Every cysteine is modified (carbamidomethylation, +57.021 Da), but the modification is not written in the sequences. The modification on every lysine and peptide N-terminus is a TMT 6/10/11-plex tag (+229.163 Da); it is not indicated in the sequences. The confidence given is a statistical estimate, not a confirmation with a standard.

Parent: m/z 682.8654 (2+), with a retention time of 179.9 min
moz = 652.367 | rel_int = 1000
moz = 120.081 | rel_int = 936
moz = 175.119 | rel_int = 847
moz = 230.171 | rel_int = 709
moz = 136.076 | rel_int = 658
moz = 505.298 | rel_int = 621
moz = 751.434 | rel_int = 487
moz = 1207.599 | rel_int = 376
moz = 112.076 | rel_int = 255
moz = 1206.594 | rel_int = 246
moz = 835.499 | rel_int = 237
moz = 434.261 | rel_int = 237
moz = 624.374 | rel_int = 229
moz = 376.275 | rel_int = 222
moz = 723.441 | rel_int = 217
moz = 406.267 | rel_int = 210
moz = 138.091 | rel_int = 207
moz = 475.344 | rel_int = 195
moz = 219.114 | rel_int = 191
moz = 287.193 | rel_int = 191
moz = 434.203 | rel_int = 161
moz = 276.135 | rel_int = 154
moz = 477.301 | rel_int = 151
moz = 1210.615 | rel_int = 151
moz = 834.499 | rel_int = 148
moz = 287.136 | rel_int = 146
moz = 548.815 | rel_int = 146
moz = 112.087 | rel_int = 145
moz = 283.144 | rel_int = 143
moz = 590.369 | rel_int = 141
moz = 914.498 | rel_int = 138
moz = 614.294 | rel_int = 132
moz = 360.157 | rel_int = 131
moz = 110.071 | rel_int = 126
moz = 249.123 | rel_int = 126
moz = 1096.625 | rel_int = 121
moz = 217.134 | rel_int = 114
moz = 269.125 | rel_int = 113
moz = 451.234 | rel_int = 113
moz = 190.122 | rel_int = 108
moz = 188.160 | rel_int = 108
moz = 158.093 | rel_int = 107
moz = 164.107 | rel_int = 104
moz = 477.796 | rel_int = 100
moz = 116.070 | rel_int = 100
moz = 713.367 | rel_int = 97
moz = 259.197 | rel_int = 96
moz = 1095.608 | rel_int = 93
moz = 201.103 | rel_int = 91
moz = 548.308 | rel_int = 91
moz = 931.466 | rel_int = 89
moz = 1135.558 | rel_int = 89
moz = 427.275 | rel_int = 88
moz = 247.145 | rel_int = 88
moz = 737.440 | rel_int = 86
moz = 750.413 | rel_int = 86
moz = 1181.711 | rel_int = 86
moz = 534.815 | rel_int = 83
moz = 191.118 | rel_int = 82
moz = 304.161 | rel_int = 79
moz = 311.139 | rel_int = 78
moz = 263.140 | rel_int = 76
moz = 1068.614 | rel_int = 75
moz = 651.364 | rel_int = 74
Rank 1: GFAFVYFER
Est. probability: 0.99
Chemical formula: C65[13C]4H94N13[15N]O15 | Precursor mass error: +2.6 ppm | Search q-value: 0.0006 | Taxon: Mus musculus | Observed mass: 1363.716 Da
Fragment assignments:
moz = 652.367 | rel_int = 1000 | label = b4
moz = 120.081 | rel_int = 936 | label = imm. F
moz = 175.119 | rel_int = 847 | label = y1
moz = 230.171 | rel_int = 709 | label = cleaved tag
moz = 136.076 | rel_int = 658 | label = imm. Y
moz = 505.298 | rel_int = 621 | label = b3
moz = 751.434 | rel_int = 487 | label = b5
moz = 1207.599 | rel_int = 376 | label = ?
moz = 112.076 | rel_int = 255 | label = ?
moz = 1206.594 | rel_int = 246 | label = ?
moz = 835.499 | rel_int = 237 | label = ?
moz = 434.261 | rel_int = 237 | label = b2
moz = 624.374 | rel_int = 229 | label = a4
moz = 376.275 | rel_int = 222 | label = ?
moz = 723.441 | rel_int = 217 | label = a5
moz = 406.267 | rel_int = 210 | label = a2
moz = 138.091 | rel_int = 207 | label = ?
moz = 475.344 | rel_int = 195 | label = ?
moz = 219.114 | rel_int = 191 | label = internal FA
moz = 287.193 | rel_int = 191 | label = b1
moz = 434.203 | rel_int = 161 | label = y3-NH3
moz = 276.135 | rel_int = 154 | label = ?
moz = 477.301 | rel_int = 151 | label = a3
moz = 1210.615 | rel_int = 151 | label = ?
moz = 834.499 | rel_int = 148 | label = ?
moz = 287.136 | rel_int = 146 | label = y2-NH3
moz = 548.815 | rel_int = 146 | label = ?
moz = 112.087 | rel_int = 145 | label = imm. R-NH3
moz = 283.144 | rel_int = 143 | label = internal YF-CO
moz = 590.369 | rel_int = 141 | label = ?
moz = 914.498 | rel_int = 138 | label = b6
moz = 614.294 | rel_int = 132 | label = y4
moz = 360.157 | rel_int = 131 | label = ?
moz = 110.071 | rel_int = 126 | label = ?
moz = 249.123 | rel_int = 126 | label = ?
moz = 1096.625 | rel_int = 121 | label = ?
moz = 217.134 | rel_int = 114 | label = ?
moz = 269.125 | rel_int = 113 | label = ?
moz = 451.234 | rel_int = 113 | label = y3
moz = 190.122 | rel_int = 108 | label = ?
moz = 188.160 | rel_int = 108 | label = ?
moz = 158.093 | rel_int = 107 | label = y1-NH3
moz = 164.107 | rel_int = 104 | label = ?
moz = 477.796 | rel_int = 100 | label = ?
moz = 116.070 | rel_int = 100 | label = ?
moz = 713.367 | rel_int = 97 | label = y5
moz = 259.197 | rel_int = 96 | label = a1
moz = 1095.608 | rel_int = 93 | label = ?
moz = 201.103 | rel_int = 91 | label = ?
moz = 548.308 | rel_int = 91 | label = ?
moz = 931.466 | rel_int = 89 | label = y7
moz = 1135.558 | rel_int = 89 | label = ?
moz = 427.275 | rel_int = 88 | label = ?
moz = 247.145 | rel_int = 88 | label = internal FV
moz = 737.440 | rel_int = 86 | label = ?
moz = 750.413 | rel_int = 86 | label = ?
moz = 1181.711 | rel_int = 86 | label = ?
moz = 534.815 | rel_int = 83 | label = ?
moz = 191.118 | rel_int = 82 | label = internal FA-CO
moz = 304.161 | rel_int = 79 | label = y2
moz = 311.139 | rel_int = 78 | label = internal YF
moz = 263.140 | rel_int = 76 | label = internal VY
moz = 1068.614 | rel_int = 75 | label = ?
moz = 651.364 | rel_int = 74 | label = ?

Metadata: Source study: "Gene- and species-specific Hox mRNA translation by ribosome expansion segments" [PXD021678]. The sample derives from Mus musculus. The sample: strain: C3H/10T1/2; material: cell lysate; extract: 4xS1m aptamer RNA pulldown, RNase A eluate. Proteolysis was carried out with trypsin. Precursors were fragmented using HCD; instrument: LTQ Orbitrap Elite.